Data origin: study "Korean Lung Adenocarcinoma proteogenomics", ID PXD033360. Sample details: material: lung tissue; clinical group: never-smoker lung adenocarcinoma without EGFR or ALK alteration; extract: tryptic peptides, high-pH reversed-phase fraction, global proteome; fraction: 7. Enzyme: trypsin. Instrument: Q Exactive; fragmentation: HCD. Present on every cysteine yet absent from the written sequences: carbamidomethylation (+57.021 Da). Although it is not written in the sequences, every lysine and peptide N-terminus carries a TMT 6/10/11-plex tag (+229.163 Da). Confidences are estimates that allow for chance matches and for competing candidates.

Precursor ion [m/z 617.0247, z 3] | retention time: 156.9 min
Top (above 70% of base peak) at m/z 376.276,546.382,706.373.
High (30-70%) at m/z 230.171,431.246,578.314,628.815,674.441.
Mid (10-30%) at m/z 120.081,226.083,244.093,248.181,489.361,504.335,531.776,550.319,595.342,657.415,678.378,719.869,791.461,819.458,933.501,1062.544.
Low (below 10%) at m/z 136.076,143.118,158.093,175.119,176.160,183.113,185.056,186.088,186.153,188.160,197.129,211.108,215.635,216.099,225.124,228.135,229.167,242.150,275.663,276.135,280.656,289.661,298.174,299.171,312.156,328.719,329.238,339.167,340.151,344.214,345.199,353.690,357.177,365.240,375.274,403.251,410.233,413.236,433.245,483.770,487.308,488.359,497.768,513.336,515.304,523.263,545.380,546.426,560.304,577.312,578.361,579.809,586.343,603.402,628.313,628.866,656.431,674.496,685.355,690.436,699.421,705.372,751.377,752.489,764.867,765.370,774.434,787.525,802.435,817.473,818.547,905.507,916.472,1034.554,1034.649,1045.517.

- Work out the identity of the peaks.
  376.276: y1 | 489.361: y2 | 546.382: y3 | 674.441: y4 | 787.525: y5 | 344.214: b2 | 431.246: b3 | 578.314: b4 | 706.373: b5 | 819.458: b6 | 933.501: b7 | 1062.544: b8 | 656.431: y4-H2O | 657.415: y4-NH3 | 413.236: b3-H2O | 560.304: b4-H2O | 802.435: b6-NH3 | 916.472: b7-NH3 | 1045.517: b8-NH3 | 403.251: a3 | 550.319: a4 | 678.378: a5 | 791.461: a6 | 905.507: a7 | 1034.554: a8 | 158.093: int. QG-CO | 186.088: int. QG | 216.099: int. NE-CO | 226.083: int. NE-H2O | 228.135: int. LN | 242.150: int. QL | 244.093: int. NE | 276.135: int. FQ | 299.171: int. LQG | 339.167: int. LNE-H2O | 357.177: int. LNE | 120.081: F immonium | 230.171: tag ion

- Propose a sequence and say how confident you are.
  1) GGSFQLNELQGLK | 99%

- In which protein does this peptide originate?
  Lactotransferrin (LTF, P02788), residues 120 to 132.

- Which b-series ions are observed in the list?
  b2, b3, b4, b5, b6, b7 and b8.

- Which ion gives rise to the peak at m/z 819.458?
  The ion observed at m/z 819.458 is b6. It represents the first 6 residues (GGSFQL), charge 1+.